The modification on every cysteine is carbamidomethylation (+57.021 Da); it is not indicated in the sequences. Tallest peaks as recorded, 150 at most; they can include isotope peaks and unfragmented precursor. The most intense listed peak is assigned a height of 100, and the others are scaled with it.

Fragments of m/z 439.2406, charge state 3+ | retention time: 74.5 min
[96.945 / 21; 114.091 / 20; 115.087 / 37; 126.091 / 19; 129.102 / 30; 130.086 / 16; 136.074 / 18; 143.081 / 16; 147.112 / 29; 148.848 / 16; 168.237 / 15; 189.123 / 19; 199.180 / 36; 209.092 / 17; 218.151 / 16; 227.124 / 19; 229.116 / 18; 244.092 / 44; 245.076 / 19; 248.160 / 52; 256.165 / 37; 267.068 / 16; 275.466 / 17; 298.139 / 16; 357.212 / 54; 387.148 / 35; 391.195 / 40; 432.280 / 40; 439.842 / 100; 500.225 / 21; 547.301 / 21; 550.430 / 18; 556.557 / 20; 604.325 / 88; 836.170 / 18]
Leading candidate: AAILDEVGDALTK - 0.99
Chemical formula: C57H98N14O21
Calculated monoisotopic mass: 1314.7031 Da
Mass error: -2.4 ppm
Organism: Nitrospira moscoviensis
Precursor neutral mass: 1314.700 Da
Order not shown by the fragments: L4-V7, A10-L11
Identified fragments: 147.112 is y1 | 248.160 is y2 | 432.280 is y4 | 547.301 is y5 | 604.325 is y6 | 143.081 is b2 | 256.165 is b3 | 129.102 is y1-H2O | 130.086 is y1-NH3 | 115.087 is a2 | 244.092 is int GDA

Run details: Taxonomy: Nitrospira moscoviensis. The sample: run type: fraction series; strain: M-1; genome: NZ_CP011801.1; material: cells; medium: NOB mineral salts medium with nitrite; setting: membrane bioreactor, steady state; extract: soluble protein fraction, high pH reversed-phase fractionated; fraction: high pH fraction 3. Protein digestion was performed with trypsin. Recorded on Q Exactive.